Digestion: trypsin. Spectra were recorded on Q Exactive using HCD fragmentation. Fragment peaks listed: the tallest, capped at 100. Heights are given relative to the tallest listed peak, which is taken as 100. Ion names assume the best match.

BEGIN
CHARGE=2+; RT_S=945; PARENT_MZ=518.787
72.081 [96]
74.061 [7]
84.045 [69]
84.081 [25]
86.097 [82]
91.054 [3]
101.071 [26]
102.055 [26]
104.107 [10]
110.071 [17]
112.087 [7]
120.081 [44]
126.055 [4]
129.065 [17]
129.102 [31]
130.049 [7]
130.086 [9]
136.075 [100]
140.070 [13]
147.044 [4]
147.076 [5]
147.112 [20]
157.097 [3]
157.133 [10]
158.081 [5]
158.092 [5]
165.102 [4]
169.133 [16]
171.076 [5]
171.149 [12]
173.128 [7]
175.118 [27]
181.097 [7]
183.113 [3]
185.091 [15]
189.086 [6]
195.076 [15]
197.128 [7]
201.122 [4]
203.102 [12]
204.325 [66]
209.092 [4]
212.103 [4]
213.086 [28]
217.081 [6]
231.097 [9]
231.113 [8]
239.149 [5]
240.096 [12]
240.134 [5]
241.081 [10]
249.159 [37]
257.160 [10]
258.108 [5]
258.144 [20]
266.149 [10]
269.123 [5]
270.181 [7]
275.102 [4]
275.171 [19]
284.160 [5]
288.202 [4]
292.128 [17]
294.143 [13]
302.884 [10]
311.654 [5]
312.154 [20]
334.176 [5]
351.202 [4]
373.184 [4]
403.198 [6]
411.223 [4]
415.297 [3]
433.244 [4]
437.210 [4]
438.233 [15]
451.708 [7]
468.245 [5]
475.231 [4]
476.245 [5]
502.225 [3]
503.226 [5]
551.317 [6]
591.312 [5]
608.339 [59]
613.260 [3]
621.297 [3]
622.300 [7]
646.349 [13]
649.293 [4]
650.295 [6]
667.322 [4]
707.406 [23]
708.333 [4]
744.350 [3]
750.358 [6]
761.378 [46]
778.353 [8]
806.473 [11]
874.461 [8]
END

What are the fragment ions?
y1 +K	147.112
y2 +Q	275.171
y3 +Y	438.233
y4 +L	551.317
y5 +G	608.339
y6 +V	707.406
y7 +V	806.473
b2 +ET	231.097
y1-H2O	129.102
y1-NH3	130.086
y2-H2O	257.160
y2-NH3	258.144
y5-NH3	591.312
b2-H2O	213.086
b3-H2O	312.154
b4-H2O	411.223
b5-H2O	468.245
a1	102.055
a2	203.102
int. VGL	270.181
int. GLY	334.176
int. VGLY	433.244
imm. V	72.081
imm. T	74.061
imm. E-H2O	84.045
imm. K-NH3	84.081
imm. L/I	86.097
imm. Q	101.071
imm. Y	136.075

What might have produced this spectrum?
{"ETVVGLYQK": "99%"}

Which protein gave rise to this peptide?
Myosin-2 (Myh2, G3UW82), residues 606 to 614; it is shared, with other genes numbering 6.